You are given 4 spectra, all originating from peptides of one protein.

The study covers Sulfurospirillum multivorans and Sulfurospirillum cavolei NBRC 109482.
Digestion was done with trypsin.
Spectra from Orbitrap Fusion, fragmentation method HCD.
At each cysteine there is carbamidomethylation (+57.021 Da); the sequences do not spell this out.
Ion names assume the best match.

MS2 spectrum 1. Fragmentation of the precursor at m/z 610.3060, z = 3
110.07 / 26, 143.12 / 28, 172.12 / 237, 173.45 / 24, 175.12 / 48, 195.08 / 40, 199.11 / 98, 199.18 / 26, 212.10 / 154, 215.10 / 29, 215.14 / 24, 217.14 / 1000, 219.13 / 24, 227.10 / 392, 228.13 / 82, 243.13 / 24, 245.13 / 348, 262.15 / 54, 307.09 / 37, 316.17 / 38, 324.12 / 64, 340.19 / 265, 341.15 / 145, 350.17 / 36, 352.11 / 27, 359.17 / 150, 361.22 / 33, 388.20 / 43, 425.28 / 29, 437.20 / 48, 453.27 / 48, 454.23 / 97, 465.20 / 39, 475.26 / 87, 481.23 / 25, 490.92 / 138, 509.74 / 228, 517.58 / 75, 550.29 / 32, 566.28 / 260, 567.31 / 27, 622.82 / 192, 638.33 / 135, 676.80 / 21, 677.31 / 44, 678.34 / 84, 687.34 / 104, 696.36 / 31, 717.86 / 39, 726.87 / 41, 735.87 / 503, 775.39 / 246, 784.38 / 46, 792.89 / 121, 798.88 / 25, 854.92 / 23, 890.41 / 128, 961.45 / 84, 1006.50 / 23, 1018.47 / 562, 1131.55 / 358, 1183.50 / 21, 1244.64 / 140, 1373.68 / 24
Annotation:
110.07  imm H
175.12  y1
199.11  int. PE-CO
212.10  int. NP
215.14  int. EI-CO
217.14  a2
227.10  int. PE
228.13  int. LN
243.13  int. EI
245.13  b2
262.15  y2
340.19  int. PEI
341.15  int. NPE
359.17  b3
361.22  y3
388.20  y6 2+
453.27  int. PEIL
454.23  int. LNPE
475.26  y4
481.23  y8 2+
490.92  y13 3+
509.74  y9 2+
566.28  y10 2+
622.82  y11 2+
638.33  y5
678.34  y12-H2O 2+
687.34  y12 2+
726.87  y13-H2O 2+
735.87  y13 2+
775.39  y6
784.38  b14 2+
792.89  y14 2+
890.41  y7
961.45  y8
1018.47  y9
1131.55  y10
1244.64  y11
1373.68  y12
Sequences that fit:
1. MLNPEILGADHYNVSR - 99%

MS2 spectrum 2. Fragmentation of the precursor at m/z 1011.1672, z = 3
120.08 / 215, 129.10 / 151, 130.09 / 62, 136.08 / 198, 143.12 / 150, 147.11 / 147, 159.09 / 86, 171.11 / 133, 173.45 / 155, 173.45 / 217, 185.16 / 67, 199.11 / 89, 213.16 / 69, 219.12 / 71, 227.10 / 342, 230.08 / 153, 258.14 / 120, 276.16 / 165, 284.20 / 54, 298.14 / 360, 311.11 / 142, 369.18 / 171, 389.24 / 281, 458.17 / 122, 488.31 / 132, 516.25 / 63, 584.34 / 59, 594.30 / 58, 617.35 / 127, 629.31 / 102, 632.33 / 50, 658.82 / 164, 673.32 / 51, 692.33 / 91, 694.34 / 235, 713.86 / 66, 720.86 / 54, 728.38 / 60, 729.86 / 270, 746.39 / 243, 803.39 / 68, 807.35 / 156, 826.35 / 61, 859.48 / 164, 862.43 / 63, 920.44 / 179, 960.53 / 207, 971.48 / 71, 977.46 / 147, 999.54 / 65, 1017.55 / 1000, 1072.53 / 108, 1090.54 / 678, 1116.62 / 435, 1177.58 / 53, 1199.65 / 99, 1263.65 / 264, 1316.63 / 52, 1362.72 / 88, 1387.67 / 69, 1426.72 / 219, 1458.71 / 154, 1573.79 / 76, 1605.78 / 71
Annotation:
120.08  imm F
129.10  y1-H2O
130.09  y1-NH3
136.08  imm Y
143.12  a2
147.11  y1
171.11  b2
185.16  int. VI-CO
199.11  int. PE-CO
213.16  int. VI
227.10  int. PE
258.14  y2-H2O
276.16  y2
284.20  b3
298.14  int. PEA
311.11  int. YM(+15.99)
369.18  int. PEAA
389.24  y3
458.17  int. FYM(+15.99)
488.31  y4
516.25  int. PEAAF
584.34  b6
594.30  b11 2+
617.35  y5
632.33  y11 2+
658.82  b12 2+
694.34  b13 2+
713.86  y12 2+
720.86  b14-H2O 2+
728.38  y6-H2O
729.86  b14 2+
746.39  y6
803.39  b15 2+
859.48  y7
862.43  b8
960.53  y8
971.48  y17 2+
977.46  b9
999.54  y9-H2O
1017.55  y9
1072.53  b10-H2O
1090.54  b10
1116.62  y10
1199.65  y11-CH4SO
1263.65  y11
1316.63  b12
1362.72  y12-CH4SO
1387.67  b13
1426.72  y12
1458.71  b14
1573.79  y13
1605.78  b15
Sequences that fit:
1. GILDGKYDDLPEAAFYM(+15.99)VGTIEEVIEK - 99%

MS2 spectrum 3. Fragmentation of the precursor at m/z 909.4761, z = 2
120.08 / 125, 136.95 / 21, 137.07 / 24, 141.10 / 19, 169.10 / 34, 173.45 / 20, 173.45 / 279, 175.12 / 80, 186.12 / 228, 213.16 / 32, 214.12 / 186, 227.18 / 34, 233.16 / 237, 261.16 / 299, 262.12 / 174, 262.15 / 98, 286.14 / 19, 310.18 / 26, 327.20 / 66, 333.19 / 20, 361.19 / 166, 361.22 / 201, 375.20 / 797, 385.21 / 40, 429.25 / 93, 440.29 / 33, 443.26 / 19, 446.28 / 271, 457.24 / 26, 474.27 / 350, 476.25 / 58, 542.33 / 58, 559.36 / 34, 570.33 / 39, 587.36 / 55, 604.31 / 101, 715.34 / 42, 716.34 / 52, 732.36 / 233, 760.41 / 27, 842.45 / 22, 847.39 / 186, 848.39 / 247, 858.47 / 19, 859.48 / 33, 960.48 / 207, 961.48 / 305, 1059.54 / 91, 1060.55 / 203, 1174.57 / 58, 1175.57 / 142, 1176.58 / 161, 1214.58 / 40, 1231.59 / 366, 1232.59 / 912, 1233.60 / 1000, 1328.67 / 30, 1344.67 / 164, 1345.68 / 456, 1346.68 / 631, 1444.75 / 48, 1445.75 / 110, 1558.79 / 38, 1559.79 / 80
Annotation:
120.08  imm F
175.12  y1
233.16  a2
261.16  b2
262.15  y2
286.14  int. IGD
327.20  int. NVI
361.19  int. FNV
361.22  y3
375.20  b3
385.21  int. VIGD
446.28  a4
457.24  b4-NH3
474.27  b4
476.25  y4
559.36  a5
570.33  b5-NH3
587.36  b5
604.31  y6
715.34  y7-NH3
732.36  y7
847.39  y8
858.47  b8
960.48  y9
1059.54  y10
1174.57  y11
1231.59  y12
1344.67  y13
Sequences that fit:
1. IFNVIGDVIDQGADVSR - 99%

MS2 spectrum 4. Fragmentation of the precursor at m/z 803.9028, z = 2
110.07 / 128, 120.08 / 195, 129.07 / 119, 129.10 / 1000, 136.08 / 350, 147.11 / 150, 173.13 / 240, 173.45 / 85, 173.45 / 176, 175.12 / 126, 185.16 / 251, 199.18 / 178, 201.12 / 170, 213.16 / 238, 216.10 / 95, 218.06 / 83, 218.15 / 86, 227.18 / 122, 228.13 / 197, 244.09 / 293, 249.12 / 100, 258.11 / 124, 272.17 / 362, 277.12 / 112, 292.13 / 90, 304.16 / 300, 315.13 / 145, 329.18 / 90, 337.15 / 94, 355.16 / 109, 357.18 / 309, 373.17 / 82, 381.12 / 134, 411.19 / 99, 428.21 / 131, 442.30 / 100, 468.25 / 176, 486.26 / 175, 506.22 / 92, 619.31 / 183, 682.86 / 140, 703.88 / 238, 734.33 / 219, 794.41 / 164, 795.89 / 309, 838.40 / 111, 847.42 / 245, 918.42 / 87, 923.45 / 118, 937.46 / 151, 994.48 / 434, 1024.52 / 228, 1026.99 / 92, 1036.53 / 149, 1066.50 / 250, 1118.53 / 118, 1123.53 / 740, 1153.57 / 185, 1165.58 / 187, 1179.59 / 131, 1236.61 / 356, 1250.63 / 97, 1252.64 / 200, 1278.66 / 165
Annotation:
129.10  y1-H2O
136.08  imm Y
147.11  y1
228.13  b2
329.18  a3
357.18  b3
411.19  b4-NH3
428.21  b4
838.40  y7
937.46  y8
1066.50  y9
1179.59  y10
1250.63  y11
Sequences that fit:
1. INEAIEVNYEVEGK - 99%
Probable co-eluting peptide: EDKIEFIDLSDER (2+), giving y1 175.12, y2 304.16, b3 373.17, b4 486.26, y4 506.22, y5 619.31, y6 734.33, y7 847.42, y8 994.48, y9 1123.53, y10 1236.61

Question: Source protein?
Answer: ATP synthase subunit beta (atpD, A0AA86AK08, Sulfurospirillum multivorans).

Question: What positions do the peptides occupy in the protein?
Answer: INEAIEVNYEVEGK (24-37), IFNVIGDVIDQGADVSR (90-106), MLNPEILGADHYNVSR (347-362), GILDGKYDDLPEAAFYMVGTIEEVIEK (433-459).

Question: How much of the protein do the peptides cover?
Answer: Sequence coverage is 16% (74 of 465 residues).